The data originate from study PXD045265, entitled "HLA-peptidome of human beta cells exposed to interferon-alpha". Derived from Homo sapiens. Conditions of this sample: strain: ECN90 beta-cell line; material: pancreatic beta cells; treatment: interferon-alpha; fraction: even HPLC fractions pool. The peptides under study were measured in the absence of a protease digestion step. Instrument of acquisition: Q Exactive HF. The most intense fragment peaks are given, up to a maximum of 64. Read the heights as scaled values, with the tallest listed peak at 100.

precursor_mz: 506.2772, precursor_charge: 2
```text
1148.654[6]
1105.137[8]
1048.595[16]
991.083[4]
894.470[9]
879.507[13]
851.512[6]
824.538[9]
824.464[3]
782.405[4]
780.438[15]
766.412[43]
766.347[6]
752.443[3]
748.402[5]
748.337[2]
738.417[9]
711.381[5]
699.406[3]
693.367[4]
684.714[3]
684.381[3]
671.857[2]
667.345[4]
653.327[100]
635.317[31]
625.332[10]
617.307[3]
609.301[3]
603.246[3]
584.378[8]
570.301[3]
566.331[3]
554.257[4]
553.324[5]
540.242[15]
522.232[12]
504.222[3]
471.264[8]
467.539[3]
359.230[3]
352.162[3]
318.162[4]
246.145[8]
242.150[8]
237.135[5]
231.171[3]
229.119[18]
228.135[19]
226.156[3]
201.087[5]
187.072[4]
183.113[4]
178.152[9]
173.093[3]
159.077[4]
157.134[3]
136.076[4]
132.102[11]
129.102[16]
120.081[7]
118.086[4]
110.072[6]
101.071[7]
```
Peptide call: HVDSTLLQV [0.99]
Molecular formula: C44H74N12O15
Precursor mass error: +0.2 ppm
Backbone bonds with an ion: 6 of 8
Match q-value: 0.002
Observed mass: 1010.540 Da
Residues whose order the peaks leave open: H1-V2, S4-T5
Annotation:
653.327  b(6)
766.412  b(7)
635.317  b(6)-H2O
228.135  y(2)-H2O
229.119  y(2)-NH3
540.242  b(5)
522.232  b(5)-H2O
625.332  a(6)
894.470  b(8)
738.417  a(7)
246.145  y(2)
242.150  LQ internal
101.071  immonium Q
110.072  immonium H
748.402  b(7)-H2O
237.135  b(2)
118.086  y(1)
318.162  b(6)-H2O++
352.162  b(3)
359.230  y(3)